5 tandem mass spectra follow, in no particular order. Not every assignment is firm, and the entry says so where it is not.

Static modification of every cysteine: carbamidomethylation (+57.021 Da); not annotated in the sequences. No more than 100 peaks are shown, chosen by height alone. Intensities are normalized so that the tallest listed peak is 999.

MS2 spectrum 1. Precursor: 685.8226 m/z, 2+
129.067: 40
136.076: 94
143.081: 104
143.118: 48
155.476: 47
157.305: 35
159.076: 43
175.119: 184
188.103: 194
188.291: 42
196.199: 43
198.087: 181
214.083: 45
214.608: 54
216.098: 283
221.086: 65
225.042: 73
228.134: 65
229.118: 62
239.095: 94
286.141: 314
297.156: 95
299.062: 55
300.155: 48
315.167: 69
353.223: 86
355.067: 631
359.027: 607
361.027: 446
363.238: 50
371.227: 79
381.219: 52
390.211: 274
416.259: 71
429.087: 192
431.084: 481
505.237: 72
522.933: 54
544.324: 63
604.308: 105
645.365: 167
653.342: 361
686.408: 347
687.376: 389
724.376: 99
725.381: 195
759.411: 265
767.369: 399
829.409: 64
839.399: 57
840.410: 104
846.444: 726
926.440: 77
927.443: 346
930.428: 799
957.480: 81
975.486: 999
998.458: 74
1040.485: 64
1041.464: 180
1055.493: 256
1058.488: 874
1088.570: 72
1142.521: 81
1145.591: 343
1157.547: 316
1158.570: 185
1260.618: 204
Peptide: unassigned

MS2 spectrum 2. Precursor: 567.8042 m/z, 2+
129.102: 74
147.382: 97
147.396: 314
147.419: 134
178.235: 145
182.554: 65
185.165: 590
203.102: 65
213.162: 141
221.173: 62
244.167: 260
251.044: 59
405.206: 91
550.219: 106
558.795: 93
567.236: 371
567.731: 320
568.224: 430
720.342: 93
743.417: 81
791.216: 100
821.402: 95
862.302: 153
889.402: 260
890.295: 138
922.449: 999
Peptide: VLTTDSLGNSK [90%]
Elemental formula: C47H83N13O19 | Calculated mass: 1133.5928 Da
Identified fragments:
- 922.449: y9
- 185.165: a2
- 213.162: b2
- 821.402: y8
- 720.342: y7
- 558.795: p-H2O^2+
- 405.206: y4
- 129.102: y1-H2O
- 203.102: int TT

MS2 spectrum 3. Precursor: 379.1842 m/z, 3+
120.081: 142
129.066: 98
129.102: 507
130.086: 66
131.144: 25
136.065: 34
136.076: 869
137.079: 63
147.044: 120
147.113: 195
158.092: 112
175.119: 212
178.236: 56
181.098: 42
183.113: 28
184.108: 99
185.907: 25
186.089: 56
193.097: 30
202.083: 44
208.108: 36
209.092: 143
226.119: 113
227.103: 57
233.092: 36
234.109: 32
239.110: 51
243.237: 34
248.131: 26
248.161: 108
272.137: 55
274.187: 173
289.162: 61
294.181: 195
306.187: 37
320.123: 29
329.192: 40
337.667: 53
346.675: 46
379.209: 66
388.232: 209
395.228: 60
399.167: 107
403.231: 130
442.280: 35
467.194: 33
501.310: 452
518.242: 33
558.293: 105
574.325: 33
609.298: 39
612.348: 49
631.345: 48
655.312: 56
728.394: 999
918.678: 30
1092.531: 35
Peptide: none found

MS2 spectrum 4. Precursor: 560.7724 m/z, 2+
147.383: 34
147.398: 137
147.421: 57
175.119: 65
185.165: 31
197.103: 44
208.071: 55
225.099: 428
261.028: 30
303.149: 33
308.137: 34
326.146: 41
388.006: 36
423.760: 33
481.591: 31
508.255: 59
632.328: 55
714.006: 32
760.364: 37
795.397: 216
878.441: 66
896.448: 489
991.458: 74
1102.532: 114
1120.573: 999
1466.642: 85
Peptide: SHTYETLNR [90%]
Elemental formula: C47H73N15O17 | Calculated mass: 1119.5309 Da
Identified fragments:
- 896.448: y7
- 225.099: b2
- 795.397: y6
- 878.441: y7-H2O
- 175.119: y1
- 508.255: y8-H2O^2+
- 632.328: y5
- 197.103: a2
- 326.146: b3
- 308.137: b3-H2O

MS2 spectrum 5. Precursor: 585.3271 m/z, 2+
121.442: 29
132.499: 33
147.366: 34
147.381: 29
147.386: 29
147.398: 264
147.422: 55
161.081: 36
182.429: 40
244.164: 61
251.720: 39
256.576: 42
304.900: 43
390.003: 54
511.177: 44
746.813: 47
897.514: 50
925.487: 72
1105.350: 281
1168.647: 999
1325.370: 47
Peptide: not identified

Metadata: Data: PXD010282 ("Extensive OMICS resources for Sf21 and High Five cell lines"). The study's record names Spodoptera frugiperda and Trichoplusia ni. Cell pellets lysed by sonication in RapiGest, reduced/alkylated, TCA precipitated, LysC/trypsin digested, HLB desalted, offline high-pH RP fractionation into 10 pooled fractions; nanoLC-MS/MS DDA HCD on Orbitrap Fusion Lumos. The digesting enzyme was trypsin. Where isotope peaks gave a fragment's charge, it was converted to its singly charged m/z.